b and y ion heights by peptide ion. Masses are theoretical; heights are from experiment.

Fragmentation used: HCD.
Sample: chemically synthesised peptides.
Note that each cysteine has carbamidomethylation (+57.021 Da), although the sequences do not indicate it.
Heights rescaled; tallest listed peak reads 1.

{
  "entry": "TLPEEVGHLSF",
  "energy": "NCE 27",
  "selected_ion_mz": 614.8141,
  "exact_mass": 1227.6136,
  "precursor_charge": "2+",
  "productMz": [166.086, 215.139, 253.118, 366.202, 503.261, 507.748, 532.275, 560.283, 659.351, 788.394, 917.436, 1014.489],
  "height": [0.35, 0.15, 0.12, 0.02, 0.02, 1.00, 0.06, 0.07, 0.05, 0.12, 0.14, 0.41],
  "ion": ["y1", "b2", "y2", "y3", "y4", "y9++", "b10++", "y5", "y6", "y7", "y8", "y9"]
}

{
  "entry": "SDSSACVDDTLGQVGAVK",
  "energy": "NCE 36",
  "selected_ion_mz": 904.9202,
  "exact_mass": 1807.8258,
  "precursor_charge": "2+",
  "productMz": [147.113, 203.066, 246.181, 290.098, 317.218, 374.240, 448.167, 473.308, 601.367, 658.388, 771.472, 872.520, 987.547, 1102.574, 1201.642, 1361.673, 1432.710],
  "height": [0.44, 0.71, 0.26, 0.36, 0.11, 1.00, 0.16, 0.68, 0.12, 0.88, 0.31, 0.33, 0.29, 0.77, 0.29, 0.23, 0.09],
  "ion": ["y1", "b2", "y2", "b3", "y3", "y4", "b5", "y5", "y6", "y7", "y8", "y9", "y10", "y11", "y12", "y13", "y14"]
}

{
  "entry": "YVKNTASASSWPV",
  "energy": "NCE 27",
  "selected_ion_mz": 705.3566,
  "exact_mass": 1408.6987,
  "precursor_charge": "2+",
  "productMz": [118.086, 215.139, 263.139, 401.218, 505.277, 575.282, 598.291, 606.325, 646.320, 646.817, 677.362, 764.394, 835.431, 905.436, 922.463, 1009.495, 1147.574, 1195.574],
  "height": [0.01, 1.00, 0.01, 0.06, 0.01, 0.01, 0.01, 0.01, 0.01, 0.01, 0.02, 0.01, 0.03, 0.01, 0.03, 0.06, 0.02, 0.21],
  "ion": ["y1", "y2", "b2", "y3", "b4", "y5", "b11++", "b5", "y6", "b12++", "b6", "b7", "b8", "y9", "b9", "b10", "y11", "b11"]
}

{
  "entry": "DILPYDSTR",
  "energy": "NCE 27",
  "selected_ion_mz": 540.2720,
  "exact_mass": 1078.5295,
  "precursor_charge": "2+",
  "productMz": [175.119, 229.118, 276.167, 321.148, 342.202, 363.199, 369.674, 426.217, 439.255, 478.226, 641.289, 738.342, 851.426],
  "height": [0.01, 0.49, 0.01, 0.01, 0.07, 0.04, 0.54, 0.24, 0.01, 0.04, 0.07, 1.00, 0.14],
  "ion": ["y1", "b2", "y2", "y5++", "b3", "y3", "y6++", "y7++", "b4", "y4", "y5", "y6", "y7"]
}

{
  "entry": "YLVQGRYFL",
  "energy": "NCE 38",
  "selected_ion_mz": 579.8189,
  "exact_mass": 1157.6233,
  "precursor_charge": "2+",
  "productMz": [132.102, 277.155, 279.170, 359.206, 376.223, 392.211, 441.745, 442.234, 504.282, 598.335, 655.356, 717.404, 783.415, 880.468, 882.483, 995.567, 1027.536],
  "height": [0.05, 0.60, 0.07, 0.01, 0.02, 0.01, 0.01, 0.02, 0.01, 0.04, 0.51, 0.07, 0.78, 0.02, 1.00, 0.17, 0.01],
  "ion": ["y1", "b2", "y2", "b6++", "b3", "y6++", "y7++", "y3", "b4", "y4", "y5", "b6", "y6", "b7", "y7", "y8", "b8"]
}

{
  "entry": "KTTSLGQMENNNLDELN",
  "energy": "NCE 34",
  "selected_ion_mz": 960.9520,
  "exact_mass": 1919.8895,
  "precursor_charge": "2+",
  "productMz": [133.061, 230.150, 246.145, 331.198, 418.230, 531.314, 588.335, 602.785, 659.806, 716.394, 847.434, 976.477, 1090.520, 1204.563, 1318.606],
  "height": [1.00, 0.19, 0.69, 0.20, 0.13, 0.54, 0.10, 0.17, 0.31, 0.58, 0.44, 0.51, 0.29, 0.21, 0.14],
  "ion": ["y1", "b2", "y2", "b3", "b4", "b5", "b6", "b11++", "b12++", "b7", "b8", "b9", "b10", "b11", "b12"]
}

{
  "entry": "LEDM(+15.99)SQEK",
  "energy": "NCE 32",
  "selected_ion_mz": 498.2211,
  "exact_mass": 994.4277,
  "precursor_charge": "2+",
  "productMz": [147.113, 243.134, 276.155, 377.158, 753.308, 882.351],
  "height": [0.25, 0.44, 0.17, 0.03, 1.00, 0.61],
  "ion": ["y1", "b2", "y2", "y6++", "y6", "y7"]
}

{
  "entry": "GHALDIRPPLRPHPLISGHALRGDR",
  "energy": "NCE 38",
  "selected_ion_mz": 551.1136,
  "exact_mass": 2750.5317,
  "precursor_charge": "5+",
  "productMz": [175.119, 195.088, 252.138, 266.125, 347.167, 379.209, 382.214, 431.246, 441.239, 484.755, 494.236, 541.297, 597.839, 631.362, 646.365, 663.713, 714.895, 763.421],
  "height": [0.50, 1.00, 0.03, 0.30, 0.05, 0.04, 0.03, 0.05, 0.03, 0.06, 0.29, 0.13, 0.10, 0.11, 0.44, 0.69, 0.04, 0.13],
  "ion": ["y1", "b2", "y4++", "b3", "y3", "b4", "b7++", "y12+++", "y8++", "y9++", "b5", "y10++", "y11++", "y17+++", "y12++", "y18+++", "y13++", "b7"]
}

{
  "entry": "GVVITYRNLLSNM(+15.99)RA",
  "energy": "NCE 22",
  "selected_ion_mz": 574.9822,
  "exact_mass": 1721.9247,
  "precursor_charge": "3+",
  "productMz": [157.097, 246.156, 254.121, 256.166, 297.637, 354.179, 369.250, 393.191, 395.235, 410.721, 452.256, 467.742, 470.297, 507.234, 508.798, 545.793, 565.340, 594.266, 608.856, 627.325, 677.848, 707.350, 734.390, 739.395, 783.925, 789.462, 820.435, 903.505, 934.477, 1016.589, 1129.673],
  "height": [0.22, 0.01, 0.01, 0.43, 0.04, 0.03, 0.09, 0.01, 0.01, 0.01, 0.03, 0.01, 0.04, 0.05, 0.10, 0.04, 0.04, 0.31, 0.01, 0.25, 1.00, 0.10, 0.92, 0.01, 0.54, 0.01, 0.01, 0.03, 0.01, 0.04, 0.01],
  "ion": ["b2", "y2", "y4++", "b3", "y5++", "y6++", "b4", "y3", "b7++", "y7++", "b8++", "y8++", "b5", "y4", "b9++", "y9++", "b10++", "y5", "b11++", "y10++", "y11++", "y6", "y12++", "b13++", "y13++", "b7", "y7", "b8", "y8", "b9", "b10"]
}

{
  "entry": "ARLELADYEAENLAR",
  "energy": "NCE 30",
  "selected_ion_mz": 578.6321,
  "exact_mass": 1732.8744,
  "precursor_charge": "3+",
  "productMz": [175.119, 228.146, 246.156, 292.182, 327.700, 337.185, 341.230, 359.240, 385.214, 466.745, 470.272, 473.283, 531.267, 566.785, 583.356, 602.326, 654.393, 673.363, 744.870, 769.420, 802.405, 932.484, 965.469, 1061.526, 1080.496, 1132.563, 1261.606, 1375.649],
  "height": [0.12, 0.01, 0.12, 0.01, 0.03, 0.03, 0.01, 0.09, 0.04, 0.03, 0.11, 0.32, 0.03, 0.01, 0.18, 0.37, 0.18, 0.80, 0.01, 1.00, 0.27, 0.32, 0.05, 0.19, 0.04, 0.04, 0.01, 0.01],
  "ion": ["y1", "b2", "y2", "b5++", "b6++", "y6++", "b3", "y3", "b7++", "b8++", "b4", "y4", "b9++", "b10++", "b5", "y5", "b6", "y6", "b13++", "b7", "y7", "b8", "y8", "b9", "y9", "b10", "b11", "b12"]
}

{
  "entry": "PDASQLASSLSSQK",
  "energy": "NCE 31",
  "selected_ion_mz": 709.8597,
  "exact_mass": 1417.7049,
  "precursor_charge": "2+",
  "productMz": [147.113, 213.087, 275.171, 284.124, 362.203, 371.156, 449.235, 499.215, 524.785, 562.320, 568.301, 612.299, 649.352, 661.333, 683.336, 736.384, 770.368, 807.421, 857.400, 920.505, 970.484, 1048.563, 1135.595, 1206.632, 1321.659],
  "height": [0.13, 0.66, 0.08, 0.63, 0.20, 0.24, 0.31, 0.30, 0.02, 0.11, 0.01, 0.29, 0.21, 0.02, 0.15, 0.62, 0.04, 1.00, 0.03, 0.59, 0.02, 0.20, 0.30, 0.24, 0.19],
  "ion": ["y1", "b2", "y2", "b3", "y3", "b4", "y4", "b5", "y10++", "y5", "y11++", "b6", "y6", "y13++", "b7", "y7", "b8", "y8", "b9", "y9", "b10", "y10", "y11", "y12", "y13"]
}